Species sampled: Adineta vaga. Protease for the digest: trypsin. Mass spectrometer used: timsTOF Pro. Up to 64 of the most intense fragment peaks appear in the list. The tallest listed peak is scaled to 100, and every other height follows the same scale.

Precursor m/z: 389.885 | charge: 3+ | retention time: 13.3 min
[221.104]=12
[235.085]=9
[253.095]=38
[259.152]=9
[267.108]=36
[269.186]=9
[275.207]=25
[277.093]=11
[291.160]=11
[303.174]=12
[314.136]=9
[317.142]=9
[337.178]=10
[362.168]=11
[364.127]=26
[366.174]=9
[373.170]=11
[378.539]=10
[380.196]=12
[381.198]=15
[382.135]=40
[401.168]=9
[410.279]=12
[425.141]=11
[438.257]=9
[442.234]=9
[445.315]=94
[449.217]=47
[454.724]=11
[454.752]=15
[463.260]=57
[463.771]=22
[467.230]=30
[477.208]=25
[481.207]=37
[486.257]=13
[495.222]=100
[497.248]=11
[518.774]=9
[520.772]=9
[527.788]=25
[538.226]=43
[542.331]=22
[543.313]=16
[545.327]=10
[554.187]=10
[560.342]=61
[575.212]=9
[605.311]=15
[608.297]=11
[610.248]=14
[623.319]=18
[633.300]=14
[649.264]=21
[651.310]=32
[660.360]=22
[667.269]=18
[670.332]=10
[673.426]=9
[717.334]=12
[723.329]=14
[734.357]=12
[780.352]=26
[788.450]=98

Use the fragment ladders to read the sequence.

The precursor is at m/z 389.885, its charge is 3+, and its neutral mass is 1166.633 Da.

The y ions, taken from the C-terminus, build up from water plus a proton (19.018):
y2 275.207: +256.189 = tentatively K + K
y4 445.315: +170.108 = a gap (could be A + V, or G + L/I, in either order)
y5 560.342: +115.027 = D
y6 673.426: +113.084 = L/I
y7 788.450: +115.024 = D
Last y -> MH+ (whole peptide): 379.19 = a stretch that the mass alone does not identify

The b-ion series, read from the N-terminus, with a start of 1.007 (one proton):
b? 380.196: +379.189 = a stretch that the mass alone does not identify
b? 495.222: +115.026 = D
b? 608.297: +113.075 = L/I
b? 723.329: +115.032 = D
b? 780.352: +57.023 = G
What remains between the final b ion and the whole peptide (MH+, less water)? 369.28 = a stretch that the mass alone does not identify

Joining the ladders at b 780.352 and y 275.207: 113.09 = L/I

Sequence with mass gaps: {379.189}DLDGL{256.189}. I and L are not distinguished.

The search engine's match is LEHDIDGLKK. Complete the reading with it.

379.189 Da is LEH, whose residues add up to 379.186.
256.189 Da is KK, whose residues add up to 256.190.
Peptide mass: 1166.630 Da (calculated).

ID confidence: 99%
Ions assigned: 275.207: y2+, 445.315: y4+, 560.342: y5+, 673.426: y6+, 788.450: y7+, 463.260: y8++, 527.788: y9++, 380.196: b3+, 495.222: b4+, 608.297: b5+, 723.329: b6+, 362.168: b6++, 780.352: b7+, 542.331: y5-H2O+, 543.313: y5-NH3+, 454.752: y8-NH3++, 518.774: y9-H2O++, 477.208: b4-H2O+, 467.230: a4+, 253.095: int(HD), 267.108: int(EH), 364.127: int(EHD-H2O), 382.135: int(EHD), 401.168: int(DIDG), 481.207: int(HDID)